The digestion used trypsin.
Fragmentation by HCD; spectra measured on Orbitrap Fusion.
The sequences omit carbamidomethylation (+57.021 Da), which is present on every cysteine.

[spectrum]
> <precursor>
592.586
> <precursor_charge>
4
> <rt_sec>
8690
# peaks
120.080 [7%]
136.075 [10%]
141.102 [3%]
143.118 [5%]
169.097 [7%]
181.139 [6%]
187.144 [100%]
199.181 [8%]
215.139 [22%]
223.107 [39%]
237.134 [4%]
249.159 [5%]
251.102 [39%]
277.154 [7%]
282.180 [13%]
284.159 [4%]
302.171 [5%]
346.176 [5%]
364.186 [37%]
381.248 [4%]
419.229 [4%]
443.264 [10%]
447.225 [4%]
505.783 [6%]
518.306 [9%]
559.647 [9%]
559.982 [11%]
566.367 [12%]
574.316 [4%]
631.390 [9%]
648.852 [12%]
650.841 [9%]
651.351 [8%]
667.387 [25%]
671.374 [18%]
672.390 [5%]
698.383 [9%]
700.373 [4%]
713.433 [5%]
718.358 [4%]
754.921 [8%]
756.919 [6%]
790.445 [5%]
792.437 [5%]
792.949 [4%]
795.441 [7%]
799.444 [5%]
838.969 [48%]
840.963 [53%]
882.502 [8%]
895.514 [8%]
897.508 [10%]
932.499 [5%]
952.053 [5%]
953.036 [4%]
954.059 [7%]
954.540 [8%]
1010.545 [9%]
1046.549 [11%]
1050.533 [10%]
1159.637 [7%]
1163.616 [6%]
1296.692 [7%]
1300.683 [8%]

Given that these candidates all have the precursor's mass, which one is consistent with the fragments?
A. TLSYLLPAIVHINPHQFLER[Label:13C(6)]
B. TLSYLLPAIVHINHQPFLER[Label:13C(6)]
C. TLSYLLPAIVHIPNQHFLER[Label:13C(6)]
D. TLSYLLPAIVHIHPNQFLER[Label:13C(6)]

The peptide is TLSYLLPAIVHINHQPFLER[Label:13C(6)] (B). The matched b and y ions number 15 for A, 17 for B, 14 for C and 14 for D.

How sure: 0.99
Identified fragments:
- y1, 181.14
- y5, 667.39
- y6, 795.44
- y7, 932.50
- y8, 1046.55
- y9, 1159.64
- y10, 1296.69
- y10²⁺, 648.85
- y11²⁺, 698.38
- y12²⁺, 754.92
- y13²⁺, 790.45
- y14²⁺, 838.97
- y14³⁺, 559.65
- y15²⁺, 895.51
- y16²⁺, 952.05
- b2, 215.14
- b3, 302.17
- y4-NH3²⁺, 277.15
- b3-H2O, 284.16
- b4-H2O, 447.23
- a2, 187.14
- int. PA-CO, 141.10
- int. PA, 169.10
- int. SY-CO, 223.11
- int. VH, 237.13
- int. SY, 251.10
- int. LPA, 282.18
- int. LSY-H2O, 346.18
- int. LSY, 364.19
- int. PAIV, 381.25
- int. PAIVH, 518.31
- int. PAIVHI, 631.39
- imm(F), 120.08
- imm(Y), 136.08
- y14³⁺ M+1, 559.98